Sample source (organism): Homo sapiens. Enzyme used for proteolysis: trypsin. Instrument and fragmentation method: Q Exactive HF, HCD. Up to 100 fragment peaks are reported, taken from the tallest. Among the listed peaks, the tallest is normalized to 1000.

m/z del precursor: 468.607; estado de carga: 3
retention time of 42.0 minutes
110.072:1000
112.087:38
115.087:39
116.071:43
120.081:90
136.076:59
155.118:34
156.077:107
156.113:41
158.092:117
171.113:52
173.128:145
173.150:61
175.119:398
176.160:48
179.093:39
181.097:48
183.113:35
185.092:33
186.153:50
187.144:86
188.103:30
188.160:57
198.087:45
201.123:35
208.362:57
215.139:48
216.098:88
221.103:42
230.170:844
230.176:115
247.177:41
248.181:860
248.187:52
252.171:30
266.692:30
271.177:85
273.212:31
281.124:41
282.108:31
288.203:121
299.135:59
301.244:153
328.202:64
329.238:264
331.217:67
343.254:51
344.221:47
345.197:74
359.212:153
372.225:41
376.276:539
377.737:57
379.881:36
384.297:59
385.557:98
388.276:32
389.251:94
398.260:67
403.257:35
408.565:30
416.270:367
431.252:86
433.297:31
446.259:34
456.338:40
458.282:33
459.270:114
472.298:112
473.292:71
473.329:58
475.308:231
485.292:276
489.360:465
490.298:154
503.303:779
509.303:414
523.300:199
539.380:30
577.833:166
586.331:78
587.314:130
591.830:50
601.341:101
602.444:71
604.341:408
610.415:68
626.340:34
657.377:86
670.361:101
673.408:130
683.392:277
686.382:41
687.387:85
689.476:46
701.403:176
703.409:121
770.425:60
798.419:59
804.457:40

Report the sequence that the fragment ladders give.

Precursor: m/z 468.607; charge: 3+; neutral mass: 1402.799 Da.

y-ion ladder, read starting at the C-terminus, from H2O plus a proton (19.018):
y1 175.119: +156.101 = R
y2 288.203: +113.084 = L/I
y3 389.251: +101.048 = T
y4 490.298: +101.047 = T
y5 604.341: +114.043 = N
y6 703.409: +99.068 = V
y7 804.457: +101.048 = T
Between the last y ion and the whole peptide (MH+): 599.35 = a gap of unknown composition

b series, read from the N-terminus, starting from a proton (1.007):
b1 329.238: +328.231 = V with the terminal +229.16
b2 416.270: +87.032 = S
b3 503.303: +87.033 = S
b5 701.403: +198.100 = possibly P + T

From b 503.303, y 804.457 and the neutral mass: 97.05 = P

The sequence assigned to this spectrum is (+229.16)-VSSPTVNTTLR, and its computed mass is 1402.798 Da. Note that the steps do not separate L from I.

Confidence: 0.99
Peak labels: imm(R-NH3) = 112.087 | y1-NH3 = 158.092 | y1 = 175.119 | tag ion = 230.170 | y2-NH3 = 271.177 | y2 = 288.203 | a1 = 301.244 | b1 = 329.238 | y3-NH3 = 372.225 | a2 = 388.276 | y3 = 389.251 | b2-H2O = 398.260 | b2 = 416.270 | a3 = 475.308 | b3-H2O = 485.292 | y4 = 490.298 | b3 = 503.303 | y5-H2O = 586.331 | y5-NH3 = 587.314 | y5 = 604.341 | a5 = 673.408 | b5-H2O = 683.392 | y6-NH3 = 686.382 | b5 = 701.403 | y6 = 703.409 | y7 = 804.457